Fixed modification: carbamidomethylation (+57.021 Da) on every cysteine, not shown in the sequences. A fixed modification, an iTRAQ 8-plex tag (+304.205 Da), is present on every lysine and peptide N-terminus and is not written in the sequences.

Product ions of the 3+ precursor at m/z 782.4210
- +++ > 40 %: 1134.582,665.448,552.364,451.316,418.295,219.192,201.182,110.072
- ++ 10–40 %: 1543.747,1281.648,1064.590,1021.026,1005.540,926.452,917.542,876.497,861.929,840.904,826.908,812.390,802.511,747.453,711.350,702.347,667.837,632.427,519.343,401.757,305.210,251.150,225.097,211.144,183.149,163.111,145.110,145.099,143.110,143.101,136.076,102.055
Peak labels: 451.32 (y1 +K) | 552.36 (y2 +T) | 665.45 (y3 +L) | 802.51 (y4 +H) | 401.76 (y4++) | 917.54 (y5 +D) | 418.30 (b1 +L) | 519.34 (b2 +T) | 632.43 (b3 +I) | 747.45 (b4 +D) | 876.50 (b5 +E) | 1005.54 (b6 +E) | 1134.58 (b7 +E) | 1281.65 (b8 +F) | 1543.75 (b10 +FD) | 840.90 (b11++ +H) | 251.15 (int. HL) | 102.06 (imm(E)) | 110.07 (imm(H)) | 305.21 (cleaved tag)
Suggested sequence: LTIDEEEFFDHLTK, 99%
Mods: only the fixed ones
Calculated monoisotopic mass: 2344.2412 Da
Share of listed intensity explained: 59%
Protein's organism: Penaeus vannamei
Precursor neutral mass: 2344.241 Da
Order not shown by the fragments: none

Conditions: This sample is of Penaeus vannamei origin. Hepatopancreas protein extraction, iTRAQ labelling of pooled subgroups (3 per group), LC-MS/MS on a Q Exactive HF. Recorded for this sample: material: hepatopancreas; treatment: white spot syndrome virus infection; time: 12 h post infection. Proteolysis: trypsin. Which instrument? Q Exactive HF.